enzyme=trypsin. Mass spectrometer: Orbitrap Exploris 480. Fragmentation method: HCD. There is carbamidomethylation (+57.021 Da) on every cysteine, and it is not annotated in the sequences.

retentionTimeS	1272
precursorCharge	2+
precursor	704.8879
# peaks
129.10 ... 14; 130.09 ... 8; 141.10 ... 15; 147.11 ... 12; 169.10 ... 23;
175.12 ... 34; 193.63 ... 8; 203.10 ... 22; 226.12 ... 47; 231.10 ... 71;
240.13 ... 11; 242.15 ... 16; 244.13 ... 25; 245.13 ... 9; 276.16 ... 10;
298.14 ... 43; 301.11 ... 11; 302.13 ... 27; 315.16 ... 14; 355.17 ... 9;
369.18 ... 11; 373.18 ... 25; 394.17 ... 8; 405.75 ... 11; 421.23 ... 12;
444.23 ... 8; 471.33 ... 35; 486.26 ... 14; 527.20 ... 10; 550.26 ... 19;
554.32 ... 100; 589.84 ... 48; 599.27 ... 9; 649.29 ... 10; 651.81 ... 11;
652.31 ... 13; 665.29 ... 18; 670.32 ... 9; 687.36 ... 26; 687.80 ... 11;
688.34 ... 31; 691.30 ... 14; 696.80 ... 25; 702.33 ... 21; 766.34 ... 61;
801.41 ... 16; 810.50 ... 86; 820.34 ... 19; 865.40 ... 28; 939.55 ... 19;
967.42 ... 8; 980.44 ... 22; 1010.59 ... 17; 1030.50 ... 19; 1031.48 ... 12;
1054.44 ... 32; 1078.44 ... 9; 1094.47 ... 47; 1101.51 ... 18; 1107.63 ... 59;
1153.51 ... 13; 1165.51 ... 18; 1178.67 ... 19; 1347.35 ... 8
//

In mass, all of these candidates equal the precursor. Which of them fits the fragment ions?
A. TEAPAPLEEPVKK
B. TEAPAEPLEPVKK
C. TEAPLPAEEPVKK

The answer is B, TEAPAEPLEPVKK. Totals of matched b and y ions: 10 for A, 13 for B and 9 for C.

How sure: near certain
Interpreted peaks: 554.32 (y10 2+), 810.50 (y7), 231.10 (b2), 1107.63 (y10), 589.84 (y11 2+), 298.14 (internal-EAP), 471.33 (y4), 302.13 (b3), 203.10 (a2), 1178.67 (y11), 939.55 (y8), 1010.59 (y9), 129.10 (y1-H2O), 147.11 (y1), 240.13 (internal-APA), 369.18 (internal-EAPA), 405.75 (y7 2+), 599.27 (b6), 130.09 (y1-NH3)